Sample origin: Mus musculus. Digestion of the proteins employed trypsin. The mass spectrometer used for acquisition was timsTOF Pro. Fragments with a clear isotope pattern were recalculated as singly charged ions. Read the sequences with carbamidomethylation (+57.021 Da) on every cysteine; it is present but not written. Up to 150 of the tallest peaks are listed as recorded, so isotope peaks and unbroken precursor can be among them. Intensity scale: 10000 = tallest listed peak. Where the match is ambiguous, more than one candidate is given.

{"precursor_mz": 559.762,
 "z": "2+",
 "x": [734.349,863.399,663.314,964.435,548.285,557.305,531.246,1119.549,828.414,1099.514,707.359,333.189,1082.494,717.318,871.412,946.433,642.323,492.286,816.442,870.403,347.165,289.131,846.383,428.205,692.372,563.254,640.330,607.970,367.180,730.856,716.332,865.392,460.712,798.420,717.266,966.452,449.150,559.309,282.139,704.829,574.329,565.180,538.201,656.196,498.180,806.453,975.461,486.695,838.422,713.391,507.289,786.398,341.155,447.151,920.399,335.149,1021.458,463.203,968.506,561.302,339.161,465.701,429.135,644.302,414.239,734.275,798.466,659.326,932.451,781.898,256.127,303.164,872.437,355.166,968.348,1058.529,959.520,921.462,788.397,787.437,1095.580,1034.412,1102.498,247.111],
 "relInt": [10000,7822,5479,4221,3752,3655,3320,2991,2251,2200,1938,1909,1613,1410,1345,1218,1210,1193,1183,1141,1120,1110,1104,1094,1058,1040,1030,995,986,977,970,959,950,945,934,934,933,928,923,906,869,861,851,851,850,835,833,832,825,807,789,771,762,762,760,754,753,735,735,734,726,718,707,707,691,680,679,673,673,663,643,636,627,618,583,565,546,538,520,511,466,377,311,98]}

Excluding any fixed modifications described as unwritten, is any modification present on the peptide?
No modifications to list.

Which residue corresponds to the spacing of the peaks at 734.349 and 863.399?
The gap equals 129.050 and corresponds to glutamate (E), which has a residue mass of 129.043.

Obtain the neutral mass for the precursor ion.
The calculation (m/z − 1.00728) × 2 returns 1117.509 Da.

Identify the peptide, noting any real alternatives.
GPTEADELMR
Match probability: 99%

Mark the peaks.
y4 at 548.285, y5 at 663.314, y6 at 734.349, y7 at 863.399, y8 at 964.435, y9++ at 531.246, b3 at 256.127, y2-NH3 at 289.131, y6-H2O at 716.332, y6-NH3 at 717.318, y8-H2O at 946.433

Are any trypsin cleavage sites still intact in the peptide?
No, none.